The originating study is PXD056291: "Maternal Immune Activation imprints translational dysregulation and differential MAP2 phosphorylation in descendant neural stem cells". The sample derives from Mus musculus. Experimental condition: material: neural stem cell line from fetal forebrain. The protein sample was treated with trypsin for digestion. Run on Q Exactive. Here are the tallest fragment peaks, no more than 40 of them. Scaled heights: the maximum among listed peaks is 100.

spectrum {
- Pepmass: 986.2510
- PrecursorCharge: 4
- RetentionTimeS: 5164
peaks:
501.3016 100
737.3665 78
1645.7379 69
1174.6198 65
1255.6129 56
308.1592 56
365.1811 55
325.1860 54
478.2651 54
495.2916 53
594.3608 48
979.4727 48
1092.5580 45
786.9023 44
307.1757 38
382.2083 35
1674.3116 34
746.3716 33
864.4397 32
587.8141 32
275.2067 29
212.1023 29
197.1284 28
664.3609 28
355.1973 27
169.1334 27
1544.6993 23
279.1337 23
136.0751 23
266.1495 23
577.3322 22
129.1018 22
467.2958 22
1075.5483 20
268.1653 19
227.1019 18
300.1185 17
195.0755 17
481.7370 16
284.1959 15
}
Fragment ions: 275.21 -> y2 +KK | 501.30 -> y4 +PE | 664.36 -> y5 +Y | 864.44 -> y7 +EA | 979.47 -> y8 +D | 1092.56 -> y9 +L | 1255.61 -> y10 +Y | 1544.70 -> y12 +C(cam)E | 1645.74 -> y13 +T | 212.10 -> b2 +NP | 325.19 -> b3 +L | 382.21 -> b4 +G | 495.29 -> b5 +L | 594.36 -> b6 +V | 129.10 -> y1-H2O | 195.08 -> b2-NH3 | 307.18 -> b3-H2O | 308.16 -> b3-NH3 | 365.18 -> b4-NH3 | 478.27 -> b5-NH3 | 577.33 -> b6-NH3 | 467.30 -> a5 | 169.13 -> int(VP-CO) | 197.13 -> int(VP) | 227.10 -> int(PE) | 268.17 -> int(PLG) | 284.20 -> int(LGL) | 355.20 -> int(PEK) | 136.08 -> imm. Y
Likeliest peptide: NPLGLVPVLENSQGHLVTESVITC(cam)EYLDEAYPEKK, 90%
Mods: carbamidomethylation on C24
Source protein: Glutathione S-transferase omega-1 (Gsto1, O09131)
Protein's organism: Mus musculus
Observed mass: 3940.975 Da
Order not shown by the fragments: N1-P2, P7-I22, C24-E25, E29-A30, P32-E33